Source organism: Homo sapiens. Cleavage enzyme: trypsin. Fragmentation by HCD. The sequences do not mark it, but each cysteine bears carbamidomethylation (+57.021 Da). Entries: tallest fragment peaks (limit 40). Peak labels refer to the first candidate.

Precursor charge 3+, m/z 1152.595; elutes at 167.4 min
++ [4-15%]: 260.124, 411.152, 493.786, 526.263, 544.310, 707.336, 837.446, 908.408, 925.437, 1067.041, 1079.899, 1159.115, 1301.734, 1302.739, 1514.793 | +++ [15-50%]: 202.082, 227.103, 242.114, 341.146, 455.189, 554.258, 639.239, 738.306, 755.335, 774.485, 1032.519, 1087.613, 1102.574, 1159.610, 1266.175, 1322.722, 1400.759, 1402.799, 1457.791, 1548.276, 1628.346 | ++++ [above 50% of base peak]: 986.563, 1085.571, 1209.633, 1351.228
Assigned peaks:
| m/z | ion |
|---|---|
| 774.485 | y7 |
| 986.563 | y9 +PD |
| 493.786 | y9^2 |
| 1087.613 | y10 +T |
| 544.310 | y10^2 |
| 1301.734 | y12 +TL |
| 1402.799 | y13 +T |
| 1067.041 | y19^2 |
| 1102.574 | y20^2 +A |
| 1159.115 | y21^2 +L |
| 1209.633 | y22^2 +T |
| 1266.175 | y23^2 +I |
| 1322.722 | y24^2 +L |
| 1351.228 | y25^2 +G |
| 1400.759 | y26^2 +V |
| 1457.791 | y27^2 +N |
| 1514.793 | y28^2 +N |
| 1085.571 | y30^3 +PE |
| 202.082 | b2 +SN |
| 755.335 | b7 |
| 925.437 | b9 +GL |
| 411.152 | b4-17 |
| 639.239 | b6-17 |
| 738.306 | b7-17 |
| 908.408 | b9-17 |
| 227.103 | internal-PE |
| 341.146 | internal-NPE |
| 455.189 | internal-NPEN |
| 554.258 | internal-PENNV |
| 1159.610 | y21^2 isotope |
| 1302.739 | y12 isotope |
Plausible peptides:
  SNPENNVGLITLANDCEVLTTLTPDTGRILSK (99%)
Calculated mass: 3454.7614 Da; Share of listed intensity explained: 85%; Bond coverage: 16 of 31; Species: Homo sapiens